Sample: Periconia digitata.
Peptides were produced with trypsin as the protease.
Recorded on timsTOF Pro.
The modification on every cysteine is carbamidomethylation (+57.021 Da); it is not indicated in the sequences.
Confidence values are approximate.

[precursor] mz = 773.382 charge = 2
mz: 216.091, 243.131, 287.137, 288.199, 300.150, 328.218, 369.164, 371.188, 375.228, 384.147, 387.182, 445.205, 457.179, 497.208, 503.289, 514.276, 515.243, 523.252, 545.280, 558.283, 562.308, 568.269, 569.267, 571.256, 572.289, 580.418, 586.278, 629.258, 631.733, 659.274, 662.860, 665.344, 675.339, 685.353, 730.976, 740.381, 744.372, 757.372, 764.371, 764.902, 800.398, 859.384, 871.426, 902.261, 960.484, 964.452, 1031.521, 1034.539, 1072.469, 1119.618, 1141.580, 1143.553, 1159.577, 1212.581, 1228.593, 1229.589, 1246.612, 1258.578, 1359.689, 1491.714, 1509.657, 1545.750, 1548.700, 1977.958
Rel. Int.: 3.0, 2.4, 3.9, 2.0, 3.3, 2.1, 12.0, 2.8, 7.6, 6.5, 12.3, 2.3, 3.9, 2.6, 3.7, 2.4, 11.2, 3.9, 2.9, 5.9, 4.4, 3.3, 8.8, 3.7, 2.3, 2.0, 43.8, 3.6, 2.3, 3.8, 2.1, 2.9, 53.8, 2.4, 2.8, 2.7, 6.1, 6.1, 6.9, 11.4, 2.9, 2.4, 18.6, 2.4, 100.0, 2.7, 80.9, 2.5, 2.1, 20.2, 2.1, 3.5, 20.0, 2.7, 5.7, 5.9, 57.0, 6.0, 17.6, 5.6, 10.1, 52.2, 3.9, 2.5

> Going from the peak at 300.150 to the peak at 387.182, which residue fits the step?
The difference is 87.032, which corresponds to serine (S), residue mass 87.032.

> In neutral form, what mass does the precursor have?
(m/z − 1.00728) × 2 = 1544.749 Da.

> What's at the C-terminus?
It is arginine (R).

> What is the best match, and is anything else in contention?
DAISQAWVDGQSLR [99%]

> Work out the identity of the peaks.
  288.199 y2
  300.150 b3
  375.228 y3
  387.182 b4
  503.289 y4
  515.243 b5
  558.283 a6
  568.269 b6-H2O
  586.278 b6
  675.339 y6
  757.372 y7-NH3
  764.371 p-H2O++
  871.426 b8
  960.484 y8
  1031.521 y9
  1141.580 y10-H2O
  1159.577 y10
  1228.593 y11-H2O
  1229.589 y11-NH3
  1246.612 y11
  1359.689 y12
  1545.750 p

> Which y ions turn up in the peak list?
y2, y3, y4, y6, y8, y9, y10, y11 and y12.

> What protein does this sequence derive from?
2-methylcitrate dehydratase (PDIGIT_LOCUS12293, A0A9W4UQH8), residues 259 to 272.